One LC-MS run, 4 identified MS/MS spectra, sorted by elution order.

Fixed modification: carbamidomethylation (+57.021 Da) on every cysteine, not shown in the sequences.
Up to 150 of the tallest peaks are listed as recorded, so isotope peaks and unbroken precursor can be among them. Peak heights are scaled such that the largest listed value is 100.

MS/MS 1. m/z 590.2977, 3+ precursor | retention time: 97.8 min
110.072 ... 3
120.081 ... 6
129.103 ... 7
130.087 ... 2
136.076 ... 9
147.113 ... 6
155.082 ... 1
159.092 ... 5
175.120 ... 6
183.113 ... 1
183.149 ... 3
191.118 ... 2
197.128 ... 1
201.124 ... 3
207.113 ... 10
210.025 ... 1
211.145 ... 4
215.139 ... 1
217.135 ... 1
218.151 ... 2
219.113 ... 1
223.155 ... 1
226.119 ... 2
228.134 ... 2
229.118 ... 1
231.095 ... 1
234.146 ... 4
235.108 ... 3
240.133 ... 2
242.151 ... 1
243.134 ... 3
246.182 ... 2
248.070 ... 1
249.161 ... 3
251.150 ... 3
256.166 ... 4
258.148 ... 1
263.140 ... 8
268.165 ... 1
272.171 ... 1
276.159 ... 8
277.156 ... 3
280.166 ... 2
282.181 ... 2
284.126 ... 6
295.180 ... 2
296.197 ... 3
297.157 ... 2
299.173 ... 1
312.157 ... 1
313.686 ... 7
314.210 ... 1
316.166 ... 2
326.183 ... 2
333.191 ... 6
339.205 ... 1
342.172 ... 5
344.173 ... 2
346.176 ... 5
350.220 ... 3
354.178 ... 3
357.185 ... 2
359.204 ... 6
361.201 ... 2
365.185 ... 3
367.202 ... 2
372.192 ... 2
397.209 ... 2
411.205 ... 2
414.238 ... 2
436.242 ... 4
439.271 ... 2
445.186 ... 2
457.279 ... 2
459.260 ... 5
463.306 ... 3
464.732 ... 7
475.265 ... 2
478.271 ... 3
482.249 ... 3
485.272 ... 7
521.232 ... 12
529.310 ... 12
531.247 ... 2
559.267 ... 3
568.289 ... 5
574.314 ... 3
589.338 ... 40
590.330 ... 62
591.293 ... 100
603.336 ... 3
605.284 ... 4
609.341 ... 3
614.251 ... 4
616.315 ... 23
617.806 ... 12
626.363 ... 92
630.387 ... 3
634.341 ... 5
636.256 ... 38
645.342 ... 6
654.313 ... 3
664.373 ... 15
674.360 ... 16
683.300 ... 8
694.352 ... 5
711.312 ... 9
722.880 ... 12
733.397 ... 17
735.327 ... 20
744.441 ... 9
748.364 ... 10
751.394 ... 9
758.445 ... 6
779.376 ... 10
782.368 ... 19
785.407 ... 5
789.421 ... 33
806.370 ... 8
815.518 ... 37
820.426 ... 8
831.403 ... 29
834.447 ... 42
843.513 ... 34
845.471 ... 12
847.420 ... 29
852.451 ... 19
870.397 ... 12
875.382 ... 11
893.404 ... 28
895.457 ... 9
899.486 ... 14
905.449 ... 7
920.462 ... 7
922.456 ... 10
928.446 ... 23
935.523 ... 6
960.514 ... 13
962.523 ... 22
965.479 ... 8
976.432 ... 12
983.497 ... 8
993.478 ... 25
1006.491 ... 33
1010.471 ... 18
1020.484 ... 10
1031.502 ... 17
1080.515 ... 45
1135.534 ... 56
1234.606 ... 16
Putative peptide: SFSPLVEGESRPFGEK picked at isotope +3
Assignment confidence: 99%
Stretches of unproven order: S1-F2, G8-E9, R11-G14
What each peak is: immonium F at 120.081, y1-H2O at 129.103, y1-NH3 at 130.087, y1 at 147.113, a2 at 207.113, b2 at 235.108, y2-H2O at 258.148, y2 at 276.159, y6++ at 367.202, y13+++ at 482.249, y10-H2O++ at 559.267, y11++ at 617.806, y12++ at 674.360, y13++ at 722.880, y6 at 733.397, y7 at 820.426, y15-NH3++ at 831.403, b9-H2O at 928.446, y9 at 1006.491, y10 at 1135.534, y11 at 1234.606

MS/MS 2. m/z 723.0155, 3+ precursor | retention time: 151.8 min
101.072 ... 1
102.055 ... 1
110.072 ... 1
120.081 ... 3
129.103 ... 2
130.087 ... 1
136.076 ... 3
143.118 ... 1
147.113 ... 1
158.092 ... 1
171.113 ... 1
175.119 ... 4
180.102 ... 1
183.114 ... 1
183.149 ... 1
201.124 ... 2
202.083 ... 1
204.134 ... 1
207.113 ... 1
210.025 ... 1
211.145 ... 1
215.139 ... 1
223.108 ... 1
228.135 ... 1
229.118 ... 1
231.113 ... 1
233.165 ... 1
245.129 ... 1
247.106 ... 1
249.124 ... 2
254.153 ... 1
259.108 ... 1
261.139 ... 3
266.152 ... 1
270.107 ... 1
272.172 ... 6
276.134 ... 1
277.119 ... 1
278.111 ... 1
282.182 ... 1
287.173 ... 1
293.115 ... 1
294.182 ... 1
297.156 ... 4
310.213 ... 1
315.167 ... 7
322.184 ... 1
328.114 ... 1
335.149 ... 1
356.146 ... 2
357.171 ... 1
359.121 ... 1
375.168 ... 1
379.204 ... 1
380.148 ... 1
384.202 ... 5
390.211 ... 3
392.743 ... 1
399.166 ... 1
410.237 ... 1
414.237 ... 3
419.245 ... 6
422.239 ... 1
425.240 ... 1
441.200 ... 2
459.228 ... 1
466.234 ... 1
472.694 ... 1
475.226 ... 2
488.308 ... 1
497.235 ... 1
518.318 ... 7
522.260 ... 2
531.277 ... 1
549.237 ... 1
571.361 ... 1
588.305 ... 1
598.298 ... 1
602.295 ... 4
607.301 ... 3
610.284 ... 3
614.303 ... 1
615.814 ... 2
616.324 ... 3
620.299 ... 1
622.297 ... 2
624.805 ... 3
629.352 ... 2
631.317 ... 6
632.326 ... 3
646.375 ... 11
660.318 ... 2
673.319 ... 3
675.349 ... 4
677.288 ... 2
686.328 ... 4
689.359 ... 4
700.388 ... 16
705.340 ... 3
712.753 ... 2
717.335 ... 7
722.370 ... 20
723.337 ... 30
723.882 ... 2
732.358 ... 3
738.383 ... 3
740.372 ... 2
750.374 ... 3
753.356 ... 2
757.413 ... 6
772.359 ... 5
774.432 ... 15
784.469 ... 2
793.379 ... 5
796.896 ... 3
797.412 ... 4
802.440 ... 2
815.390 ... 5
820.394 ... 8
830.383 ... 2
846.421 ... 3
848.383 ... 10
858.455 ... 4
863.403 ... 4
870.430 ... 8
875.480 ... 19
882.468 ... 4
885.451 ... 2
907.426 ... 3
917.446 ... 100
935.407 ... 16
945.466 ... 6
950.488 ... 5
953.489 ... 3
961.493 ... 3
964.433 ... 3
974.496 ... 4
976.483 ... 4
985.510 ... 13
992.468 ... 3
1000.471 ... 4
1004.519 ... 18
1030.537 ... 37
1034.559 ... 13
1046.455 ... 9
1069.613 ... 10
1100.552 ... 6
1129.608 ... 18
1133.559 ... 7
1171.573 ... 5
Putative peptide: FVHFEGMSPEETQQVMLR picked at isotope +2
Assignment confidence: 99%
Stretches of unproven order: V2-H3, M16-L17
What each peak is: immonium Q at 101.072, immonium E at 102.055, immonium H at 110.072, immonium F at 120.081, y1-NH3 at 158.092, y1 at 175.119, int. PEE at 356.146, y6-NH3++ at 379.204, b3 at 384.202, y3 at 419.245, y4 at 518.318, b4 at 531.277, y10-NH3++ at 607.301, y10++ at 615.814, y5-NH3 at 629.352, a5 at 632.326, y5 at 646.375, b5 at 660.318, y17+++ at 673.319, b6 at 717.335, y13++ at 753.356, y6-NH3 at 757.413, y6 at 774.432, b7-H2O at 830.383, b7 at 848.383, y7-NH3 at 858.455, y7 at 875.480, b8 at 935.407, y17-H2O++ at 1000.471, y8 at 1004.519, y9 at 1133.559

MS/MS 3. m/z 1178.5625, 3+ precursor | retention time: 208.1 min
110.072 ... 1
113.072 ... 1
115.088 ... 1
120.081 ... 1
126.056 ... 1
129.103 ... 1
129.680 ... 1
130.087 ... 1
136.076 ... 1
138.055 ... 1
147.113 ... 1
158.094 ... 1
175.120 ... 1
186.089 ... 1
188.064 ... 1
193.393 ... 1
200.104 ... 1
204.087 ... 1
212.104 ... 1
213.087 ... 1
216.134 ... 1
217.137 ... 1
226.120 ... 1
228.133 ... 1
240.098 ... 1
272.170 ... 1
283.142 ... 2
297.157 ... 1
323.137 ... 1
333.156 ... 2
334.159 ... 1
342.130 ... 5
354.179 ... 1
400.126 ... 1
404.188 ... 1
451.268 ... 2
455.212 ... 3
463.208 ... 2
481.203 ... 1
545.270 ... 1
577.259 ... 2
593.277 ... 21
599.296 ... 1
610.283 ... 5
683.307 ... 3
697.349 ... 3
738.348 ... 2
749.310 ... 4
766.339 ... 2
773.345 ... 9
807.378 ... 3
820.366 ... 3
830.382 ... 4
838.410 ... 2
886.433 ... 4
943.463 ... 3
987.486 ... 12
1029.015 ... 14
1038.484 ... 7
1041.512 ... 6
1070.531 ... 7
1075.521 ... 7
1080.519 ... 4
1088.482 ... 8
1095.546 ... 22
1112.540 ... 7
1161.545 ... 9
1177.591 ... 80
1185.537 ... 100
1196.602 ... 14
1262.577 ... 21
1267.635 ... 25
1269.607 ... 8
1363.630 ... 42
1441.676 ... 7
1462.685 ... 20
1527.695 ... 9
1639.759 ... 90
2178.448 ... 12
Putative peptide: GSEGKEELSTVYTITM[+15.9949]AQQVTTSSTLYFQCR picked at isotope +2
Assignment confidence: 85%
Source protein: SAG-related sequence SRS48K (TGVEG_207010, V4ZFX7) | Stretches of unproven order: G1-L8, S9-Q19, Q29-C30
What each peak is: immonium F at 120.081, immonium Y at 136.076, y1-NH3 at 158.094, y1 at 175.120, y3 at 463.208, y4 at 610.283, y5 at 773.345, b8 at 830.382, y6 at 886.433, y7 at 987.486, y9 at 1161.545, y10 at 1262.577, y11 at 1363.630, y12 at 1462.685

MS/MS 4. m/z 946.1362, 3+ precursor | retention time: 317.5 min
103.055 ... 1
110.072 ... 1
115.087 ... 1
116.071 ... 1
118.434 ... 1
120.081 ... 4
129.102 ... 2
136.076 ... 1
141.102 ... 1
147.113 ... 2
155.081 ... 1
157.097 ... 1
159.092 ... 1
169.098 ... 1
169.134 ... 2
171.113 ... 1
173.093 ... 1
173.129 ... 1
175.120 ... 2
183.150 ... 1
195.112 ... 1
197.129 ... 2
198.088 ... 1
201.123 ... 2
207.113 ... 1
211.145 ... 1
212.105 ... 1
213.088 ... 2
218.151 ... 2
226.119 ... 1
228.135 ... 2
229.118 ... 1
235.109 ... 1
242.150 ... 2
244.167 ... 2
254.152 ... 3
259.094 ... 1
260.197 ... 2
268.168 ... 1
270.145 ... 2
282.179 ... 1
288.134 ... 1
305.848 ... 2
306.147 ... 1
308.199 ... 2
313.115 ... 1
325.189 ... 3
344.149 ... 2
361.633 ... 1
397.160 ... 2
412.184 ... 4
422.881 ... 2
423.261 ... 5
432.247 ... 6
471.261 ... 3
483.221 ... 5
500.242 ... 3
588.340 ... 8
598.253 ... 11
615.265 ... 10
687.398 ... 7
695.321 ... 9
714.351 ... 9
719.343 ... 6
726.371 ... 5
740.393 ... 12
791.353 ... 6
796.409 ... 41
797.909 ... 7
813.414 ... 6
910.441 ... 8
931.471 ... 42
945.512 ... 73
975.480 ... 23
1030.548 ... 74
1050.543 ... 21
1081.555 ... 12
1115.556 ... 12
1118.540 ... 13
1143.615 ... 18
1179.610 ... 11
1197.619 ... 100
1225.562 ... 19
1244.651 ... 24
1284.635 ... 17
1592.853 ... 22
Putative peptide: QGSGVADVVDSIDPPLAVENMSMVYLK picked at isotope +2
Assignment confidence: 90%
Source protein: S1/P1nuclease (BN1205_091210, B6KFB6) | Stretches of unproven order: Q1-A6, D10-D13, P14-L16, A17-M21, S22-V24
What each peak is: y1-H2O at 129.102, immonium Y at 136.076, y1 at 147.113, int. GVA at 228.135, y2 at 260.197, int. PLA at 282.179, int. PPL at 308.199, b4-NH3 at 313.115, b5-NH3 at 412.184, y3 at 423.261, b6-NH3 at 483.221, b6 at 500.242, b7-NH3 at 598.253, b7 at 615.265, b8 at 714.351, y6 at 740.393, y14++ at 796.409, b9 at 813.414, b10-H2O at 910.441, b13-H2O at 1225.562, y11 at 1284.635

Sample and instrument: Organisms in this study: Homo sapiens and Toxoplasma gondii RH. Recorded for this sample: strain: RH AP2XII-1 mAID / AP2XI-2 mAID; material: infected human foreskin fibroblast cells; genotype: AP2XII-1 and AP2XI-2 conditional double knockdown (auxin-inducible degron); treatment: indole-3-acetic acid (AP2 depletion); time: 48 h; medium: DMEM with 10% fetal bovine serum. Proteins were proteolysed with trypsin. Measured on Q Exactive HF.